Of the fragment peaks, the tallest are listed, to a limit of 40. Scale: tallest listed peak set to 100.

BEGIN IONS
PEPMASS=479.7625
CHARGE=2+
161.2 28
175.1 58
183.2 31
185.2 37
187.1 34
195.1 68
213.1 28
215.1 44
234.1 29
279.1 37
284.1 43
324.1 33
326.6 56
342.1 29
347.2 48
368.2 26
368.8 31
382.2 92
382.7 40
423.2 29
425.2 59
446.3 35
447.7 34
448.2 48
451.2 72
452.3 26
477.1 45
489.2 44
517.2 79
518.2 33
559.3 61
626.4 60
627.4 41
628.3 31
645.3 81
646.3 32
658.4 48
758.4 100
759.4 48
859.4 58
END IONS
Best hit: HGFKPLM(ox)L (prob. 90%)
Calculated mass: 957.5106 Da
Precursor error: -0.2 ppm
Backbone bonds with an ion: 4 of 7
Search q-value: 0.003
From protein: Long-chain acyl-[acyl-carrier-protein] reductase (Tery_2279, Q112R9)
Protein positions: 332-339
Taxon: Trichodesmium erythraeum
Observed mass: 957.510 Da
Peak labels:
  195.1 b2
  279.1 y2
  324.1 b3-H2O
  342.1 b3
  382.7 y6²⁺
  489.2 y4

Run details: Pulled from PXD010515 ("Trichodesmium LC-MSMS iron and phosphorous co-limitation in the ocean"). Sample: Trichodesmium erythraeum IMS101. Sample details: strain: IMS101. Proteins were subjected to digestion with trypsin. The measurements were made on Orbitrap Fusion. Expect fragment mass errors of up to 0.5 m/z.